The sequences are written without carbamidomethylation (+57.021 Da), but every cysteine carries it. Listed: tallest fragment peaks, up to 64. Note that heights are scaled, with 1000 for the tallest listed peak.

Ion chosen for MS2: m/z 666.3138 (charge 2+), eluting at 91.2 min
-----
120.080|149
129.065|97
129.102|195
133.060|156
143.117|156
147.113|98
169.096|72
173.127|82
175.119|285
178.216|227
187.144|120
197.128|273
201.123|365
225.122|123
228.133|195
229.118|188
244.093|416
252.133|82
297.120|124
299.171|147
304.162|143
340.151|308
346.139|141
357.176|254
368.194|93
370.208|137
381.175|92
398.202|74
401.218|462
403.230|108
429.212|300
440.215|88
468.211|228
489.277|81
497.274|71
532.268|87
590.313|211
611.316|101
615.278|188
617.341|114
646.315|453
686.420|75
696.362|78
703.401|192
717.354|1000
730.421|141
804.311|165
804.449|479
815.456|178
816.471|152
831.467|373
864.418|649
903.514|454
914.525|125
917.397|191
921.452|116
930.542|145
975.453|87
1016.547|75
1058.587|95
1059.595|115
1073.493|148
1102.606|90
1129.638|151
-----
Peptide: [-17.0265]-QIDQFANEVER
Posterior probability: 99%
Modifications: cyclisation to pyroglutamate on the N-terminus
Theoretical neutral mass: 1330.6153 Da
Precursor mass error: -1.7 ppm
Backbone bonds with an ion: 9 of 10
Protein match: Dehydrogenase/reductase SDR family member 6 (BDH2, Q9BUT1)
Order taken from the database: Q1-I2
Fragment assignments: [(717.35, "y6"), (864.42, "y7"), (646.32, "y5"), (340.15, "b3"), (175.12, "y1"), (197.13, "a2"), (357.18, "internal IDQ"), (468.21, "b4"), (615.28, "b5"), (120.08, "immonium F"), (304.16, "y2"), (225.12, "b2"), (403.23, "y3"), (440.22, "a4"), (975.45, "y8-NH3"), (532.27, "y4")]

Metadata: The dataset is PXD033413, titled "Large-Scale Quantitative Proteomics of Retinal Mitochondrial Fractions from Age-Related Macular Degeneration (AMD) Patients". The sample under study is from Homo sapiens. Conditions of this sample: material: retinal pigment epithelium, organelle-enriched fraction; clinical group: no AMD (Minnesota Grading System stage 1). Digestion protease: trypsin. Run on Orbitrap Fusion Lumos.